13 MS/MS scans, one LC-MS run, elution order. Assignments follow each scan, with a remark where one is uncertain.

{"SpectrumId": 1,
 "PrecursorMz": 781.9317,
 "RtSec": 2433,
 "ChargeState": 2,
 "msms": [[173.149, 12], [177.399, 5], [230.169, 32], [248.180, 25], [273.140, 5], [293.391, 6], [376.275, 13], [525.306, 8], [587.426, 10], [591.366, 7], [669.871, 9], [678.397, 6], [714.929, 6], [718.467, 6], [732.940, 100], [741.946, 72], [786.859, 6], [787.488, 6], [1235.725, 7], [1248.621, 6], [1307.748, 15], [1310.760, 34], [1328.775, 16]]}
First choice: [+229.1629]-K[+229.1629]MS[+79.9663]SSGAK[+229.1629]
Match probability: 0.98
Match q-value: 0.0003
What each peak is:
cleaved tag	230.169
y1	376.275
b1	587.426
y4	591.366
y5	678.397
b2	718.467
precursor-H3PO4++	732.940
b3-H3PO4	787.488

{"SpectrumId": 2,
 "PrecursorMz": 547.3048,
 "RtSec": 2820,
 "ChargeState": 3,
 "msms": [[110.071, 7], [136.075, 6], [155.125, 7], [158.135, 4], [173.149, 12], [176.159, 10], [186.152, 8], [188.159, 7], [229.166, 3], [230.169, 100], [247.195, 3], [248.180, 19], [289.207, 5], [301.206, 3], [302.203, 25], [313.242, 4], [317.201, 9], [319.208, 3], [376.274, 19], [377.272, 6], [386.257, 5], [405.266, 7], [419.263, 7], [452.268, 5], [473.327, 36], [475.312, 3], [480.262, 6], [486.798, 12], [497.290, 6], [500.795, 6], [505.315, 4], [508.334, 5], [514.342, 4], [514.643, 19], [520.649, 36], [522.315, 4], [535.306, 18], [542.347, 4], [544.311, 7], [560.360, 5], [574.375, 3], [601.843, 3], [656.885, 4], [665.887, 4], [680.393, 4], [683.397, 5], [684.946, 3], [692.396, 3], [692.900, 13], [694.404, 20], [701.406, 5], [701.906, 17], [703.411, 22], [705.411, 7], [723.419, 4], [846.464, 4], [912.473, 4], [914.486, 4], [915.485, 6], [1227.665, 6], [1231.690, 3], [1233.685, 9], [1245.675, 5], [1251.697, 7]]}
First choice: [+229.1629]-SYK[+229.1629]YS[+79.9663]PK[+229.1629]
Match probability: 0.99
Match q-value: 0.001
What each peak is:
immonium Y	136.075
cleaved tag	230.169
a1	289.207
b1	317.201
y1	376.274
b3++	419.263
a2	452.268
y2	473.327
b2	480.262
b4++	500.795
precursor-H3PO4+++	514.643
b5-H3PO4++	535.306
y3-H3PO4	542.347
y4-H3PO4	705.411

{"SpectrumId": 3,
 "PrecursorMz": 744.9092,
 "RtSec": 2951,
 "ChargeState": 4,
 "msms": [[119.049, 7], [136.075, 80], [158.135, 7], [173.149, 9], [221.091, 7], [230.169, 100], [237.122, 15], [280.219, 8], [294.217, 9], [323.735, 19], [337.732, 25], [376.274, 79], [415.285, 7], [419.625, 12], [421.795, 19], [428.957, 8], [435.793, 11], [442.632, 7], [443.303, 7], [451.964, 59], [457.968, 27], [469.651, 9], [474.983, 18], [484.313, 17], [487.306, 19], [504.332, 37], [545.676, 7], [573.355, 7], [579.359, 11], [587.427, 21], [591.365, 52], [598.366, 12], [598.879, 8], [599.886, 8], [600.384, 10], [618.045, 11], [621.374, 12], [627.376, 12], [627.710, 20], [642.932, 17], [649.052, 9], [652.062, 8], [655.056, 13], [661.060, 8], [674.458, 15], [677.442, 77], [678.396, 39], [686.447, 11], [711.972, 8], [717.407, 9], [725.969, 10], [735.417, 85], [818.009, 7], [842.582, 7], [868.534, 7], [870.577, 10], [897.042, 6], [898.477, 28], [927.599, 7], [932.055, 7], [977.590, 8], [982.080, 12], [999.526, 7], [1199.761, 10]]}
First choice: [+229.1629]-K[+229.1629]SPVGK[+229.1629]S[+79.9663]PPSTGSTYGSSQK[+229.1629]
Match probability: 0.98
What each peak is:
immonium Y	136.075
YG internal	221.091
cleaved tag	230.169
b1++	294.217
b2++	337.732
y1	376.274
GK[+229.1629] internal	415.285
b6+++	428.957
b4++	435.793
y2-NH3	487.306
y2	504.332
y3-H2O	573.355
b1	587.427
y3	591.365
b6++	642.932
b2	674.458
b7-H3PO4++	677.442
y4	678.396
y5-H2O	717.407
b8-H3PO4++	725.969
y5	735.417
b10-H3PO4++	818.009
a4	842.582
b11-H3PO4++	868.534
b4	870.577
b12-H3PO4++	897.042
y6	898.477
b5	927.599
y7	999.526

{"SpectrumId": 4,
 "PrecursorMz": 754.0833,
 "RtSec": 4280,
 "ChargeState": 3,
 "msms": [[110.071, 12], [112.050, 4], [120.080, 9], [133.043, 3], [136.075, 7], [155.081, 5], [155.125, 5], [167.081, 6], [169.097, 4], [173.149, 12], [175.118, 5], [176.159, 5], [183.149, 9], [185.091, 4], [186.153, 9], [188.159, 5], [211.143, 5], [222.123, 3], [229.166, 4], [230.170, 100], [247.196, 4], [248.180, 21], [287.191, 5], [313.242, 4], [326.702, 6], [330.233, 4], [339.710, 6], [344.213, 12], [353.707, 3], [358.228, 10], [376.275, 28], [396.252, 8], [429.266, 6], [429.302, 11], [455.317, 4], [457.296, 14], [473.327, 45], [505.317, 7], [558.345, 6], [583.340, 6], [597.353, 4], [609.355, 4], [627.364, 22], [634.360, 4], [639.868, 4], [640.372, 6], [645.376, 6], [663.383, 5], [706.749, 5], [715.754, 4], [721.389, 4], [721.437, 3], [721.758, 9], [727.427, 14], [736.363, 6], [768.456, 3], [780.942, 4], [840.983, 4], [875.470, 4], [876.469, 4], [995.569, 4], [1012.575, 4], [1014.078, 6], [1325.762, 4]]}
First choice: [+229.1629]-GGLTS[+79.9663]PIFC[+57.0215]STK[+229.1629]PK[+229.1629]
Match probability: 0.98
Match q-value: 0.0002
What each peak is:
immonium F	120.080
immonium C(cam)	133.043
cleaved tag	230.170
b1	287.191
b2	344.213
y1	376.275
a3	429.302
y2-H2O	455.317
b3	457.296
y2	473.327
b4	558.345
b5-H3PO4	627.364
y7++	663.383
y9++	768.456
y7	1325.762

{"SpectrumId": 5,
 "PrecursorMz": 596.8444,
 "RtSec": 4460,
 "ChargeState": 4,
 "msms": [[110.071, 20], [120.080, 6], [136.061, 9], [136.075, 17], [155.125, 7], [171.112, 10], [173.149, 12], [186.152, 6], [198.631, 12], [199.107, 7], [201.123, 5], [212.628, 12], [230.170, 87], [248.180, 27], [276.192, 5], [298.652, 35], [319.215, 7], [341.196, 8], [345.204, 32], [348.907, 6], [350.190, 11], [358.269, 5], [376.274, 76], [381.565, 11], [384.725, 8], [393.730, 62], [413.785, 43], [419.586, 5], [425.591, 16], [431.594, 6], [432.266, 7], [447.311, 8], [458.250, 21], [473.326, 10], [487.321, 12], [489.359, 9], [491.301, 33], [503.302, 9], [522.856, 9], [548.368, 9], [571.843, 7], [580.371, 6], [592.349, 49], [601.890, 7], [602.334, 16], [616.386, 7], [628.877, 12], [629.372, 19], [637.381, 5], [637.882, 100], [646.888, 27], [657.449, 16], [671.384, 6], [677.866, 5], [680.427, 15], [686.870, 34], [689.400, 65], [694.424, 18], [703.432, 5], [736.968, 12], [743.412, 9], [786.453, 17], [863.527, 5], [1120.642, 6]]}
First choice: [+229.1629]-RK[+229.1629]T[+79.9663]FVSDLLPPTDK[+229.1629]
Match probability: 0.98
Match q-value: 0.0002
What each peak is:
immonium F	120.080
PT-CO internal	171.112
PT internal	199.107
cleaved tag	230.170
y4++	345.204
y1	376.274
y5-H2O++	384.725
y5++	393.730
b3-H3PO4++	413.785
b7+++	458.250
b4-H3PO4++	487.321
y2	491.301
b6-H3PO4++	580.371
y3	592.349
b7-H3PO4++	637.882
y4-H2O	671.384
b7-H2O++	677.866
b7++	686.870
y4	689.400
b8-H3PO4++	694.424
b8++	743.412
y5	786.453

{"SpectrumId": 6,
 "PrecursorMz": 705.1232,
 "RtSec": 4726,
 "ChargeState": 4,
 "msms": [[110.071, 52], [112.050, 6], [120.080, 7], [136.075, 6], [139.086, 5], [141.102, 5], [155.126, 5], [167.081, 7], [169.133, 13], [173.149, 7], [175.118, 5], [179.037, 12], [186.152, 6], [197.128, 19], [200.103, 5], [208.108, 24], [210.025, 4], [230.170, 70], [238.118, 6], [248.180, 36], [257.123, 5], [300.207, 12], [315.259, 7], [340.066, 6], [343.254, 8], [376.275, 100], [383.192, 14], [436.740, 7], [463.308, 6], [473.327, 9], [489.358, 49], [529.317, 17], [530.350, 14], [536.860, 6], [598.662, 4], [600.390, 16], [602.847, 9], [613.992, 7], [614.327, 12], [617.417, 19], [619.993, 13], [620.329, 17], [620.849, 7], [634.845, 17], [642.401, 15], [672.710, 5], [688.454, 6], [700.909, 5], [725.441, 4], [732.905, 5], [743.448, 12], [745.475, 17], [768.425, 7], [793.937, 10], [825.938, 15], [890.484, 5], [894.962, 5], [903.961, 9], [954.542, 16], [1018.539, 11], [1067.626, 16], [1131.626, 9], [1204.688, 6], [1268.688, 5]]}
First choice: [+229.1629]-LGELTM[+15.9949]QLHPVADSS[+79.9663]PAGAQIK[+229.1629]
Match probability: 0.80
Could also be: [+229.1629]-LGELTM[+15.9949]QLHPVADS[+79.9663]SPAGAQIK[+229.1629] (prob. 0.20)
What each peak is (first sequence):
immonium H	110.071
PV-CO internal	169.133
PV internal	197.128
AQ internal	200.103
cleaved tag	230.170
GAQ internal	257.123
a1	315.259
b1	343.254
y1	376.275
PVAD internal	383.192
y2	489.358
b3	529.317
y3-NH3	600.390
y3	617.417
b9++	634.845
b4	642.401
y4	688.454
b5-H2O	725.441
b11++	732.905
b5	743.448
y5	745.475
b12++	768.425
b13++	825.938
b6	890.484
b15-H3PO4++	903.961
b7-CH4SO	954.542
b7	1018.539
b8-CH4SO	1067.626
b8	1131.626
b9-CH4SO	1204.688
b9	1268.688

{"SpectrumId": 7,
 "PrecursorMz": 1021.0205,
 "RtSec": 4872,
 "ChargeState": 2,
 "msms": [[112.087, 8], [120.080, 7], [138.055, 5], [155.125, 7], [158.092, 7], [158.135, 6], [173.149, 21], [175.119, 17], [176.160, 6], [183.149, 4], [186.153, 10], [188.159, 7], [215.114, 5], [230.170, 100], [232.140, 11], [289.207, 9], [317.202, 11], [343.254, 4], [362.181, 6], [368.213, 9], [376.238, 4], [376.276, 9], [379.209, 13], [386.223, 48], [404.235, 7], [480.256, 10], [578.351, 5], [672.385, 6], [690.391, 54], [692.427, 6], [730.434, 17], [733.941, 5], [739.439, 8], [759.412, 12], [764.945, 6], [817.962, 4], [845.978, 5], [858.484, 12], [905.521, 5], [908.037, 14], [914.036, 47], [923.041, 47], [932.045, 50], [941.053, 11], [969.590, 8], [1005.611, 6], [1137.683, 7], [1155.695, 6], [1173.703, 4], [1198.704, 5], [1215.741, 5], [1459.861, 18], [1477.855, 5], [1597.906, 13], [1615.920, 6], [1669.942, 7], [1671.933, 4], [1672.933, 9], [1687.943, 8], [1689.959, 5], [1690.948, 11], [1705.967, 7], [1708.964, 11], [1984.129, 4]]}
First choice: [+229.1629]-SS[+79.9663]PFK[+229.1629]VS[+79.9663]PLTFGR
Match probability: 0.98
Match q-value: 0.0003
What each peak is:
immonium R-NH3	112.087
immonium F	120.080
y1-NH3	158.092
y1	175.119
y2-NH3	215.114
cleaved tag	230.170
y2	232.140
a1	289.207
b1	317.202
y3-NH3	362.181
y3	379.209
b2-H3PO4	386.223
y4	480.256
y6-H2O	672.385
y6	690.391
y11-H3PO4++	730.434
y7-H3PO4	759.412
y8-H3PO4	858.484
y9-H3PO4	1215.741
y11-H3PO4	1459.861

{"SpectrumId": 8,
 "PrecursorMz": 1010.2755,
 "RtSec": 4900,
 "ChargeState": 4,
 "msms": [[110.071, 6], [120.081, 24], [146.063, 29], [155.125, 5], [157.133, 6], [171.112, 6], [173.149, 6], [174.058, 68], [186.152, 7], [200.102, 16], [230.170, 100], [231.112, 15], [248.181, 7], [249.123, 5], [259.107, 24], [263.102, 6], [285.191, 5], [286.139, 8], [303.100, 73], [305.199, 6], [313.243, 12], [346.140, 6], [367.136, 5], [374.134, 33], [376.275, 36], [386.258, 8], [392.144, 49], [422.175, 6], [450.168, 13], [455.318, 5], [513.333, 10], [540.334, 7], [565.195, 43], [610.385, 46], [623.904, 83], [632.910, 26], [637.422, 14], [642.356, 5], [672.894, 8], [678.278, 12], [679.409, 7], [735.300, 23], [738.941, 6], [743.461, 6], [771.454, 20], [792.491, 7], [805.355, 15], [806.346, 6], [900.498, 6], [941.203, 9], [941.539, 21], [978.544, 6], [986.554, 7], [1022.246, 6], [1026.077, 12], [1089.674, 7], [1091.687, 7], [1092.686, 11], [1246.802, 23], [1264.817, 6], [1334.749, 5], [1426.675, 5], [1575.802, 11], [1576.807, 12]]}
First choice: [+42.0106]-MEFDLGAALEPTSQK[+229.1629]PGVGAGHGGDPK[+229.1629]LS[+79.9663]PHK[+229.1629]
Match probability: 0.90
What each peak is:
immonium H	110.071
immonium F	120.081
a1	146.063
LG internal	171.112
b1	174.058
GAA internal	200.102
cleaved tag	230.170
FD internal	263.102
DLG internal	286.139
b2	303.100
HGGD internal	367.136
EFD-H2O internal	374.134
y1	376.275
EFD internal	392.144
a3	422.175
b3	450.168
K[+229.1629]P internal	455.318
y2	513.333
b4	565.195
y3	610.385
y7-H3PO4++	623.904
y7++	672.894
b5	678.278
y4-H3PO4	679.409
b6	735.300
PTSQK[+229.1629] internal	771.454
y5-H3PO4	792.491
y17-H3PO4++	1026.077
y7-H3PO4	1246.802

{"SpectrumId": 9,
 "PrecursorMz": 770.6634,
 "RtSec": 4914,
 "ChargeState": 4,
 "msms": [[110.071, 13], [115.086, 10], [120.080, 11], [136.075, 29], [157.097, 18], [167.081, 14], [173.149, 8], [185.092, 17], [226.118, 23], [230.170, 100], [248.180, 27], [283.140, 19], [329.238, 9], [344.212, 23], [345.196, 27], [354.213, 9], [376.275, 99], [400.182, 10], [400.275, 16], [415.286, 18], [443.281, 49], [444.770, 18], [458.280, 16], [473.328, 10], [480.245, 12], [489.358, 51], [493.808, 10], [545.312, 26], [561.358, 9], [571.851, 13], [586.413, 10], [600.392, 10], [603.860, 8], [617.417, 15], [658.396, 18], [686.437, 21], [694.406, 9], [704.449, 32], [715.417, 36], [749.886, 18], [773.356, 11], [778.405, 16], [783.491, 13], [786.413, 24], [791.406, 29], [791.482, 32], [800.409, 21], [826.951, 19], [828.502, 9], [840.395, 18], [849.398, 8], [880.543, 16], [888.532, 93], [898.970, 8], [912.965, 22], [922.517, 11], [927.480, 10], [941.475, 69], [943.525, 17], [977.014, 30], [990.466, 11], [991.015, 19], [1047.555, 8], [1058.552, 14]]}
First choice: [+229.1629]-DLSLGLDDSRT[+79.9663]NTPQGVLPSSQLK[+229.1629]
Match probability: 0.40
Could also be: [+229.1629]-DLSLGLDDS[+79.9663]RTNTPQGVLPSSQLK[+229.1629] (prob. 0.35); [+229.1629]-DLSLGLDDSRTNT[+79.9663]PQGVLPSSQLK[+229.1629] (prob. 0.15)
What each peak is (first sequence):
GV internal	157.097
PS-H2O internal	167.081
PS internal	185.092
PQ internal	226.118
cleaved tag	230.170
PQG internal	283.140
y4-NH3++	344.212
b1	345.196
y1	376.275
PSSQ internal	400.182
y6++	444.770
b2	458.280
y2	489.358
b3	545.312
y3-NH3	600.392
y3	617.417
b4	658.396
y4-H2O	686.437
y4	704.449
b5	715.417
b12-H3PO4++	749.886
y5	791.482
b13-H3PO4++	800.409
b6	828.502
b13-H2O++	840.395
b13++	849.398
y6	888.532
b15-H3PO4++	912.965
b16-H3PO4++	941.475
b7	943.525
b16++	990.466
b17-H3PO4++	991.015
b18-H3PO4++	1047.555
b8	1058.552

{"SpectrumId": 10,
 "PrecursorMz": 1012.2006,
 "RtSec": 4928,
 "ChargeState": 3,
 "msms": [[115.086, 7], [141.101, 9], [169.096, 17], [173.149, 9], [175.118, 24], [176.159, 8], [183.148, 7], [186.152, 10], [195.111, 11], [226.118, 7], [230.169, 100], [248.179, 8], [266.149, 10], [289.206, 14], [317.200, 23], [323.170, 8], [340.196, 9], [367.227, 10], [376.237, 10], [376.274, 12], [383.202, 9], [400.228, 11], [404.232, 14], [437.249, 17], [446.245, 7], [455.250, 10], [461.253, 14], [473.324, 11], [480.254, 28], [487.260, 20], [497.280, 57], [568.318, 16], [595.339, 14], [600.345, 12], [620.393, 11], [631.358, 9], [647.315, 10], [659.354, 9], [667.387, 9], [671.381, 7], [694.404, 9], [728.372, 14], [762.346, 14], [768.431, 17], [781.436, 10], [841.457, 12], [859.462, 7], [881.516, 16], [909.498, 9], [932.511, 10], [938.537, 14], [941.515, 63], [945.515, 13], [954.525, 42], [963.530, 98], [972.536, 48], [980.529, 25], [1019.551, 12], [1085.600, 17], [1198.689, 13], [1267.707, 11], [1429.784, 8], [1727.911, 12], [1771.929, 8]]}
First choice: [+229.1629]-HVEVSQAPLPPAPAY[+79.9663]LSSPLALPSQR
Match probability: 0.45
Could also be: [+229.1629]-HVEVSQAPLPPAPAYLSS[+79.9663]PLALPSQR (prob. 0.35); [+229.1629]-HVEVSQAPLPPAPAYLS[+79.9663]SPLALPSQR (prob. 0.10)
What each peak is (first sequence):
y1	175.118
cleaved tag	230.169
b1	367.227
b6-H2O++	446.245
b6++	455.250
y4	487.260
b3	595.339
y5	600.345
y6	671.381
b4	694.404
b5	781.436
y8	881.516
b6	909.498
b7	980.529

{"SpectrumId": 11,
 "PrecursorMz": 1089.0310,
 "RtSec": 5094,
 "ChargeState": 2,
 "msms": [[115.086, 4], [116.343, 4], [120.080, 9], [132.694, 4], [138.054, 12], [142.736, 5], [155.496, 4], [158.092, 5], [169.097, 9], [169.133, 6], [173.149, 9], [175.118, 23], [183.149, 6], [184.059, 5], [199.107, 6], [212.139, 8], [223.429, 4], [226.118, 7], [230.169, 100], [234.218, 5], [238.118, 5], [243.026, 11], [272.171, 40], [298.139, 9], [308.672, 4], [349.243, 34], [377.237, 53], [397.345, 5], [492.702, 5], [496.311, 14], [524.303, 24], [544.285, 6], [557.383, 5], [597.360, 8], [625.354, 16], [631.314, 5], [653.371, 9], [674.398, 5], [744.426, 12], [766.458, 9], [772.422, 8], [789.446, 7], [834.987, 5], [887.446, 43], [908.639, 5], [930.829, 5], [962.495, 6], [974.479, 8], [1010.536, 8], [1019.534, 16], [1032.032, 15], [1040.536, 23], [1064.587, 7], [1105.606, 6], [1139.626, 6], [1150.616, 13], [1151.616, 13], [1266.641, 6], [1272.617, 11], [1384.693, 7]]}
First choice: [+229.1629]-FFTFDSPAELPSRT[+79.9663]PR
Match probability: 0.90
Could also be: [+229.1629]-FFTFDSPAELPS[+79.9663]RTPR (prob. 0.10)
What each peak is (first sequence):
immonium F	120.080
y1-NH3	158.092
PA internal	169.097
y1	175.118
cleaved tag	230.169
y2	272.171
PAE internal	298.139
a1	349.243
b1	377.237
a2	496.311
b2	524.303
a3	597.360
b3	625.354
a4	744.426
b4	772.422
b5	887.446
b6	974.479
y10-H3PO4	1105.606
y11-H2O	1272.617
b10	1384.693

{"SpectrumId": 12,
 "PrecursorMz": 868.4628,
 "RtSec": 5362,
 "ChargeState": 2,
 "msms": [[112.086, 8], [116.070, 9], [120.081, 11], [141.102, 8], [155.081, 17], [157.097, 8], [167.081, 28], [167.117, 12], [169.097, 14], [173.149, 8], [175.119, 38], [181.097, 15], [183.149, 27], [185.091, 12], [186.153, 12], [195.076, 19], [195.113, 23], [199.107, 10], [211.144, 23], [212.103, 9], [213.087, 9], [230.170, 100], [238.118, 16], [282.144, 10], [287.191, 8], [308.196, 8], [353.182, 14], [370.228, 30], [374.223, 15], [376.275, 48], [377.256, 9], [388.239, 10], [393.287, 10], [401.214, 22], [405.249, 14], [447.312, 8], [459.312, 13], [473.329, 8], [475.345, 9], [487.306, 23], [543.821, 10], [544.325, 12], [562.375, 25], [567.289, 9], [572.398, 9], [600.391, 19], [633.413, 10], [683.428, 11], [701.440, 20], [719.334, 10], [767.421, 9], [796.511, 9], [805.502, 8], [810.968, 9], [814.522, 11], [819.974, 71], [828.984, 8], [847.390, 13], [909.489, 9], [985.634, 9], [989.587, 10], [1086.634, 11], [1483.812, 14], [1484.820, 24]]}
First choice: [+229.1629]-GSLLTILGSPS[+79.9663]PER
Match probability: 0.65
Could also be: [+229.1629]-GSLLTILGS[+79.9663]PSPER (prob. 0.35)
What each peak is (first sequence):
immonium R-NH3	112.086
y1	175.119
cleaved tag	230.170
b1	287.191
b2	374.223
y3	401.214
a3	459.312
b3	487.306
y5-H3PO4	567.289
a4	572.398
b4	600.391
b5-H2O	683.428
b5	701.440
b6-H2O	796.511
b6	814.522

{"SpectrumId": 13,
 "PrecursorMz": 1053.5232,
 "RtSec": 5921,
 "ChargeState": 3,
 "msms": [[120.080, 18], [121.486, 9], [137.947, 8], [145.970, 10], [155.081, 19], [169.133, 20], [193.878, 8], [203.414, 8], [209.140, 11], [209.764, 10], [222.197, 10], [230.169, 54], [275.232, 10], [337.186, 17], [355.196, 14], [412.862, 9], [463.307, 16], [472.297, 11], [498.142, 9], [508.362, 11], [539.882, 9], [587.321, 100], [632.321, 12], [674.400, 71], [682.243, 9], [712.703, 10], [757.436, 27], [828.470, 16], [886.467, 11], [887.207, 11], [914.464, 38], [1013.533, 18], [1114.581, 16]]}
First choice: [+229.1629]-LEDPTEVTPGLSFFNPVC[+57.0215]AT[+79.9663]PNSK[+229.1629]
Match probability: 0.90
What each peak is:
immonium F	120.080
PG internal	155.081
cleaved tag	230.169
VTPG internal	355.196
y2	463.307
b2	472.297
b3	587.321
y4	674.400
y5-H3PO4	757.436
y6-H3PO4	828.470
a6	886.467
b6	914.464
b7	1013.533
b8	1114.581

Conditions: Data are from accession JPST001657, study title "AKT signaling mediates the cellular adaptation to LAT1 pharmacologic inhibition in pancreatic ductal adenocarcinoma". The sample is from Homo sapiens. The digesting enzyme was trypsin. Run on Q Exactive.